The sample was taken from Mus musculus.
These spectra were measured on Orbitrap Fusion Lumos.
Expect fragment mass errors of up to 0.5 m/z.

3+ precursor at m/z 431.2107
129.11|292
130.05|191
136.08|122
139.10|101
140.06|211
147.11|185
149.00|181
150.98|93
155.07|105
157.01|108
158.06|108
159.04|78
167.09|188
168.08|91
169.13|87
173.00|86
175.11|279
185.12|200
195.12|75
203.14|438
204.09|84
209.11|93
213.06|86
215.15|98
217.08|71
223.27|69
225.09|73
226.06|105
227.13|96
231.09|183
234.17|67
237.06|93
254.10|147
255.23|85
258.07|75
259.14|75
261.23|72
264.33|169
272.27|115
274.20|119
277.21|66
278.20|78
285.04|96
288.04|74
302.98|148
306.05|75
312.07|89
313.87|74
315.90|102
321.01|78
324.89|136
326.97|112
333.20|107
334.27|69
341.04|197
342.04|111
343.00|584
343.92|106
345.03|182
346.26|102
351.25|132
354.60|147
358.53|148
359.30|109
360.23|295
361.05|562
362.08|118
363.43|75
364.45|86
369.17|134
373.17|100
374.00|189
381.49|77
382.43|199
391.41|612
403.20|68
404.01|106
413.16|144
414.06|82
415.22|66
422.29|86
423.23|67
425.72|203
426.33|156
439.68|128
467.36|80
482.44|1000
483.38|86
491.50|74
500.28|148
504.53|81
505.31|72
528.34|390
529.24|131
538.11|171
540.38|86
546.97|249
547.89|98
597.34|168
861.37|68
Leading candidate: TELS[Phospho]PRPGAAGR
Reliability: 99%
Mods: phosphorylation on S4 | Formula: C50H87N18O20P | Error: +1.6 ppm | Matched intensity: 21% | Species: Mus musculus | Observed mass: 1290.610 Da | Order not shown by the fragments: T1-E2, L3-S4, G8-A9, A10-G11
Annotation: y8^2 (391.41) | y7^2 (343.00) | a2 (203.14) | y6 (528.34) | y1 (175.11) | b2 (231.09) | y3 (302.98) | b4-H3PO4 or y5-H2O (413.16) | y6 M+1 (529.24) | b2-H2O (213.06) | b7 (861.37)